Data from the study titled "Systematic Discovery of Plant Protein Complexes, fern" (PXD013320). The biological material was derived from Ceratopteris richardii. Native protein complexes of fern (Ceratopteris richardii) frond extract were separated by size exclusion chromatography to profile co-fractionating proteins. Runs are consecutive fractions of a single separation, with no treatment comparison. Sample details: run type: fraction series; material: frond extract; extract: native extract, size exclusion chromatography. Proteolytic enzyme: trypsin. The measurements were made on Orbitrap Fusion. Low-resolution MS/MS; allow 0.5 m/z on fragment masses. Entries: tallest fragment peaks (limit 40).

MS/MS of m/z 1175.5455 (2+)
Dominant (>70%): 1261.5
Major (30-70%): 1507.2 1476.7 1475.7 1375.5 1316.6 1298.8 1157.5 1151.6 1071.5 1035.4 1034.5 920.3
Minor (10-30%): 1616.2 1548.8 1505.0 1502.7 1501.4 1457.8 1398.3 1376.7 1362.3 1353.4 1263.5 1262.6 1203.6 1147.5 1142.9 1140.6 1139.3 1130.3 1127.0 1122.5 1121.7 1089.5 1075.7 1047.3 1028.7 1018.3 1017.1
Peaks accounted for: 920.3 [y8+] | 1034.5 [y9+ +N] | 1147.5 [y10+ +L] | 1261.5 [y11+ +N] | 1475.7 [y13+ +TL] | 1089.5 [b11+] | 1203.6 [b12+ +N] | 1316.6 [b13+ +L] | 1457.8 [y13-H2O+] | 1035.4 [y9+ isotope] | 1262.6 [y11+ isotope] | 1476.7 [y13+ isotope]
Best candidate: SGGQSEEEATLNLNAMNQLDTK
P(correct): 90%
Mods: none
Chemical formula: C94H156N28O40S
Monoisotopic mass: 2349.0754 Da
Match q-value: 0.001
From protein: Fructose-bisphosphate aldolase (KP509_13G046200, A0A8T2TD91)
Location: 265-286
Species: Ceratopteris richardii
Precursor neutral mass: 2349.076 Da
Order not shown by the fragments: S1-A9, T10-L11, A15-K22